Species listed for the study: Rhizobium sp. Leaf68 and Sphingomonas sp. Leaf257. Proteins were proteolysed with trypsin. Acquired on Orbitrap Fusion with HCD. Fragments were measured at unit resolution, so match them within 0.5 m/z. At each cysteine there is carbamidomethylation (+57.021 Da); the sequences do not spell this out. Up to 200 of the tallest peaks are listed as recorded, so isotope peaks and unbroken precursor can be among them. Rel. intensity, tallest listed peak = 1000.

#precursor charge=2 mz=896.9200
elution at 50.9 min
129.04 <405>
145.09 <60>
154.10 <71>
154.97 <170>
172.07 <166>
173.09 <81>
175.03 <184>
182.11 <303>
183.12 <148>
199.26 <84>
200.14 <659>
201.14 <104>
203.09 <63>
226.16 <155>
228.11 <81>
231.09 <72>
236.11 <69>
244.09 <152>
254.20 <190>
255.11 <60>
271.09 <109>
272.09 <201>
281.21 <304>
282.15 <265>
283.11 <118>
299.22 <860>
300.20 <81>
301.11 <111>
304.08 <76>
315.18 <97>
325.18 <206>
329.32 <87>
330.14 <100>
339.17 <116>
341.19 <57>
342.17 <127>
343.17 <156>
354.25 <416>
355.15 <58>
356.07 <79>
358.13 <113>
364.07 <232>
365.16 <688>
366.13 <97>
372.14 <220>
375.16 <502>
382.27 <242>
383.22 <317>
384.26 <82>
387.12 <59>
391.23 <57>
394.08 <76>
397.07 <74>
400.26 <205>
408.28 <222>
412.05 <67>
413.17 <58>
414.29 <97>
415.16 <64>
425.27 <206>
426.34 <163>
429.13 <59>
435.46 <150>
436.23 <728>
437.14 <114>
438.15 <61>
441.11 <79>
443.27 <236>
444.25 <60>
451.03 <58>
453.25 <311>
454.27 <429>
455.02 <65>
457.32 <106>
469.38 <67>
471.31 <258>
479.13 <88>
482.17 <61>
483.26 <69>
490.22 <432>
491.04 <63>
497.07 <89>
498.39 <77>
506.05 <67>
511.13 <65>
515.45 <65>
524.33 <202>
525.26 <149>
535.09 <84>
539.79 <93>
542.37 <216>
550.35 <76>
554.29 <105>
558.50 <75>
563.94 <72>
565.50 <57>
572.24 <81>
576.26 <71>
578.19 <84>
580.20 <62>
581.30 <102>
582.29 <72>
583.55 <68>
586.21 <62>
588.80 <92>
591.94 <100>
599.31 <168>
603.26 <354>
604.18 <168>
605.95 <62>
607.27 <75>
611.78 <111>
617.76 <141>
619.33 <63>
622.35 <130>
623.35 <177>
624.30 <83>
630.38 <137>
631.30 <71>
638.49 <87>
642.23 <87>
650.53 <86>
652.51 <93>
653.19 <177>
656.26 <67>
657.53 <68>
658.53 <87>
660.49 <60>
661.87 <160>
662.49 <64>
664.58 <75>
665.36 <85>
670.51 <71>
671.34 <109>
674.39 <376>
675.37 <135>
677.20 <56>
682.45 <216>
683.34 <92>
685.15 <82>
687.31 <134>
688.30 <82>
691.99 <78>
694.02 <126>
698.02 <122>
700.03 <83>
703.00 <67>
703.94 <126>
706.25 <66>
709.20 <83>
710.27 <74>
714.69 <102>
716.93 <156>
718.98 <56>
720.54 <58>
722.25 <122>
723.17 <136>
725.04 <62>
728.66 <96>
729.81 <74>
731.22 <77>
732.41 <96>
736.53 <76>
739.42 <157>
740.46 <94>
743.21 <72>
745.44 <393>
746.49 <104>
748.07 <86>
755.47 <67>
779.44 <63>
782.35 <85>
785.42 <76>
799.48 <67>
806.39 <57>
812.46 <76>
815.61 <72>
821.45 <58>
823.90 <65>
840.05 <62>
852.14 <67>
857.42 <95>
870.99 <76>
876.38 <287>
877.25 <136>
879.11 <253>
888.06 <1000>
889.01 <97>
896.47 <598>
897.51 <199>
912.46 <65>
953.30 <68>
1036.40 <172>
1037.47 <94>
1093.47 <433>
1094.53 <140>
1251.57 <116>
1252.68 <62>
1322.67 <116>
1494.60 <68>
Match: QAVTAAGTGCMAALDAER (prob. 0.99)
Elemental formula: C71H121N23O27S2
Precursor mass error: +0.6 ppm
Cleavages seen: 16 of 17
Residues the ladder does not order: Q1-A2
Interpreted peaks: y1 = 175.03; y2 = 304.08; y3 = 375.16; y4 = 490.22; y5 = 603.26; y6 = 674.39; y7 = 745.44; y8 = 876.38; y9 = 1036.40; y10 = 1093.47; y12 = 1251.57; y13 = 1322.67; y13^2 = 661.87; y15 = 1494.60; y15^2 = 748.07; b2 = 200.14; b3 = 299.22; b4 = 400.26; b5 = 471.31; b6 = 542.37; b7 = 599.31; b2-H2O = 182.11; b3-H2O = 281.21; b4-H2O = 382.27; b4-NH3 = 383.22; b5-H2O = 453.25; b5-NH3 = 454.27; b6-H2O = 524.33; b7-H2O = 581.30; b8-H2O = 682.45; b9-H2O = 739.42; a2 = 172.07; a3 = 271.09; a4 = 372.14; a5 = 443.27; parent-H2O^2 = 888.06; b4-NH3+i = 384.26; y4+i = 491.04; y5+i = 604.18; y6+i = 675.37; b9-H2O+i = 740.46; y7+i = 746.49; y8+i = 877.25; y9+i = 1037.47; y10+i = 1094.53; y12+i = 1252.68